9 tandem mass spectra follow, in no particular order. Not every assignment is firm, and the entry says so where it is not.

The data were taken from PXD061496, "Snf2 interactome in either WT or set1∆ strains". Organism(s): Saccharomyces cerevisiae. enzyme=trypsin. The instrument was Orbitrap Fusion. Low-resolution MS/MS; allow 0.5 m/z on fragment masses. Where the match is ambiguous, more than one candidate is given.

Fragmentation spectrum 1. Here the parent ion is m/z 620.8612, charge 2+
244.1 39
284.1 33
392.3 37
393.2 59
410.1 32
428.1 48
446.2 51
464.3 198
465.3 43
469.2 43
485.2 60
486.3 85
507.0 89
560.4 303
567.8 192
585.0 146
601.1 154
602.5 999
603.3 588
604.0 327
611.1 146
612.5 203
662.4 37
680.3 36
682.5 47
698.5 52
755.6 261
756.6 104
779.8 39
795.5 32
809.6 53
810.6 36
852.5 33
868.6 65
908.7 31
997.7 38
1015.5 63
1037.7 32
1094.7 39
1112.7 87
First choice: KDEIPVLLE(+57.02)K, probability 70%
Measured neutral mass: 1239.708 Da
Assignments: 244.1 -> b2; 446.2 -> y3; 469.2 -> b4-NH3; 486.3 -> b4; 682.5 -> b6; 755.6 -> y6; 756.6 -> y6 isotope; 795.5 -> b7; 868.6 -> y7; 908.7 -> b8; 997.7 -> y8; 1112.7 -> y9

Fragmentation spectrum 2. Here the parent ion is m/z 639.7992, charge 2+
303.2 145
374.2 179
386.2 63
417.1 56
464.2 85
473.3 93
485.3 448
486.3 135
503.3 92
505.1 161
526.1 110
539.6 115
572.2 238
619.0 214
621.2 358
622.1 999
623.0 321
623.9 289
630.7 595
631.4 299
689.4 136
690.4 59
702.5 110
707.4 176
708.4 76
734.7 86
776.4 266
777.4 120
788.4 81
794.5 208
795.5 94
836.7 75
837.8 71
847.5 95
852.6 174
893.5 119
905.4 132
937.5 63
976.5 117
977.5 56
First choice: (+27.99)-TQQWSM(+15.99)VAQR, probability 80% / T(+27.99)QQWSM(+15.99)VAQR, probability 5%
Positional isomers that this scan does not fully resolve.
Measured neutral mass: 1277.584 Da
Assignments (best match): 303.2 -> y2; 374.2 -> y3; 386.2 -> b3; 473.3 -> y4; 572.2 -> b4; 630.7 -> precursor-H2O^2+; 689.4 -> y6-H2O; 707.4 -> y6; 708.4 -> y6 isotope; 788.4 -> b6-H2O; 893.5 -> y7; 905.4 -> b7; 976.5 -> b8; 977.5 -> b8 isotope

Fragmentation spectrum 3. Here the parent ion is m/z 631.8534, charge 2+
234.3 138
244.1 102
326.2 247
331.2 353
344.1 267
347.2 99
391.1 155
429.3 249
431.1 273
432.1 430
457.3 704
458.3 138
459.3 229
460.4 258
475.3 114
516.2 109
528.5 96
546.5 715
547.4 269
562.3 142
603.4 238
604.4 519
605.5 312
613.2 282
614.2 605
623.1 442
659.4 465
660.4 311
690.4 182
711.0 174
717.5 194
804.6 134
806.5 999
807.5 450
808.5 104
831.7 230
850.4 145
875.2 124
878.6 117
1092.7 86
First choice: (+27.99)-LSDIFLSKPSK, probability 85%
Monoisotopic mass: 1261.6918 Da | Bonds covered: 7 of 10 | Measured neutral mass: 1261.692 Da
Assignments: 234.3 -> y2; 326.2 -> b3-H2O; 331.2 -> y3; 344.1 -> b3; 429.3 -> a4; 457.3 -> b4; 458.3 -> b4 isotope; 459.3 -> y4; 460.4 -> y8^2+; 546.5 -> y5; 547.4 -> y5 isotope; 604.4 -> b5; 623.1 -> precursor-H2O^2+; 659.4 -> y6; 717.5 -> b6; 804.6 -> b7; 806.5 -> y7; 807.5 -> y7 isotope

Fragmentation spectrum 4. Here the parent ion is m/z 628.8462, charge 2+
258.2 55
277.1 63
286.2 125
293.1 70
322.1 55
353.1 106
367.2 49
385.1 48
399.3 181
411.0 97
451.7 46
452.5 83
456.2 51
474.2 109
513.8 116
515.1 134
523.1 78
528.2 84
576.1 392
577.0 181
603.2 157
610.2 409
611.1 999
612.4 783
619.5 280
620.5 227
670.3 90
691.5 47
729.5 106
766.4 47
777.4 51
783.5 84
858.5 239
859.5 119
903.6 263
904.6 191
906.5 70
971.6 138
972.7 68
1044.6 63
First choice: VE(+57.02)LEAALQQAK, probability 45% / (+57.02)-VELEAALQQAK, probability 25%
Positional isomers that this scan does not fully resolve.
Measured neutral mass: 1255.678 Da
Assignments (best match): 258.2 -> a2; 286.2 -> b2; 399.3 -> b3; 456.2 -> y4-H2O; 474.2 -> y4; 528.2 -> b4; 670.3 -> b6; 729.5 -> y7; 766.4 -> b7-NH3; 783.5 -> b7; 858.5 -> y8; 859.5 -> y8 isotope; 971.6 -> y9; 972.7 -> y9 isotope

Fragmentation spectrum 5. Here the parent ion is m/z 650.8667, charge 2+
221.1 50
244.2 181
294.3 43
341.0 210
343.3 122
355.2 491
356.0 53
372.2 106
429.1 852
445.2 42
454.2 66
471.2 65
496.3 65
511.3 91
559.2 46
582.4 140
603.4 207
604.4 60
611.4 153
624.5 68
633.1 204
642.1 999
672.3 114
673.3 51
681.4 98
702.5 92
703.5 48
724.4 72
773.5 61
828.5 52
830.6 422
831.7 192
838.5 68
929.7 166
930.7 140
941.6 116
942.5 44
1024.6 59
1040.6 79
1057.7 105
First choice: QGE(+57.02)VGAVFIVPK, probability 70%
Measured neutral mass: 1299.719 Da
Assignments: 244.2 -> y2; 343.3 -> y3; 355.2 -> b3-NH3; 356.0 -> b3-NH3 isotope; 372.2 -> b3; 454.2 -> b4-NH3; 471.2 -> b4; 511.3 -> b5-NH3; 582.4 -> b6-NH3; 603.4 -> y5; 604.4 -> y5 isotope; 642.1 -> precursor-H2O^2+; 681.4 -> b7-NH3; 702.5 -> y6; 703.5 -> y6 isotope; 773.5 -> y7; 828.5 -> b8-NH3; 830.6 -> y8; 831.7 -> y8 isotope; 929.7 -> y9; 1040.6 -> b10-NH3; 1057.7 -> b10

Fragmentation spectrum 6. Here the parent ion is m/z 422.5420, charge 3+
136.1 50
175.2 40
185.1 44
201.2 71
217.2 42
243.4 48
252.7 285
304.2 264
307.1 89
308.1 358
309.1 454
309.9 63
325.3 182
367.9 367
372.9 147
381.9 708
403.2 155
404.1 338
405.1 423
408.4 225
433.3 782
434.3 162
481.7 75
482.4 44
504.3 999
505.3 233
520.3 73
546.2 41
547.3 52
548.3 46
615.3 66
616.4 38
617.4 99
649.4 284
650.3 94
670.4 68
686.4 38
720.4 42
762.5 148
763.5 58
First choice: GLFNSEDAKT(+27.99)R, probability 35%
Measured neutral mass: 1264.604 Da
Assignments: 175.2 -> y1; 304.2 -> y2; 381.9 -> b7^2+; 481.7 -> b9^2+; 546.2 -> b10^2+

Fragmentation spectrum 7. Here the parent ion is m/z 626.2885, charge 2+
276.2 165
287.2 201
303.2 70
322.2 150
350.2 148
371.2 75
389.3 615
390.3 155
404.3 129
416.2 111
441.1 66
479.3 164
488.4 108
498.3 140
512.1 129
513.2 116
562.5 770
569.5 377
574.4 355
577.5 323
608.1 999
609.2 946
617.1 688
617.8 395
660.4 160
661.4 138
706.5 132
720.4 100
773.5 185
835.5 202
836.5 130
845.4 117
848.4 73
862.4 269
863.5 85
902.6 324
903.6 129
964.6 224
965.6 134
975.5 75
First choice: no peptide assigned
Measured neutral mass: 1250.562 Da

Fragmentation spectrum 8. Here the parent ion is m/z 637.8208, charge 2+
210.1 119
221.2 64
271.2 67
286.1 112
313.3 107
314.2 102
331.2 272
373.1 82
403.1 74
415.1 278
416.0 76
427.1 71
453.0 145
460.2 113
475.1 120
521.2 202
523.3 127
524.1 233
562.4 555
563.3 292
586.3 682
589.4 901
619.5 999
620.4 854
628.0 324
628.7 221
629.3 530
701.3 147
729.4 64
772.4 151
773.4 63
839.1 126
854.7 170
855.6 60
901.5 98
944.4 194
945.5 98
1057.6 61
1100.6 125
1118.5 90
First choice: SLLD(+57.02)AEEERR, probability 40% / (+57.02)-SLLDAEEERR, probability 30%
Positional isomers that this scan does not fully resolve.
Measured neutral mass: 1273.627 Da
Assignments (best match): 286.1 -> a3; 313.3 -> y2-H2O; 331.2 -> y2; 460.2 -> y3; 589.4 -> y4; 701.3 -> y5-NH3; 772.4 -> y6-NH3; 773.4 -> y6-NH3 isotope; 944.4 -> b8; 945.5 -> b8 isotope; 1057.6 -> y8-NH3; 1100.6 -> b9

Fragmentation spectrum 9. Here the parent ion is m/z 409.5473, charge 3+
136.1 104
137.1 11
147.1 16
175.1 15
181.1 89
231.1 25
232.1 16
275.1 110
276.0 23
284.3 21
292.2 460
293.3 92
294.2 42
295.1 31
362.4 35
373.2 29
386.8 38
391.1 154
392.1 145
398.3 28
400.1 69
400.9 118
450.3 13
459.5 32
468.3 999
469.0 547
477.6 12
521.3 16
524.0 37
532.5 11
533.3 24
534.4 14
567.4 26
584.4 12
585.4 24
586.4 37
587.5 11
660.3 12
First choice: YQPDGVVVH(+57.02)R, probability 25%
Measured neutral mass: 1225.620 Da
Assignments: 136.1 -> imm(Y); 275.1 -> b2-NH3; 284.3 -> y4^2+; 292.2 -> b2; 362.4 -> y6^2+; 468.3 -> y3; 567.4 -> y4; 660.3 -> b6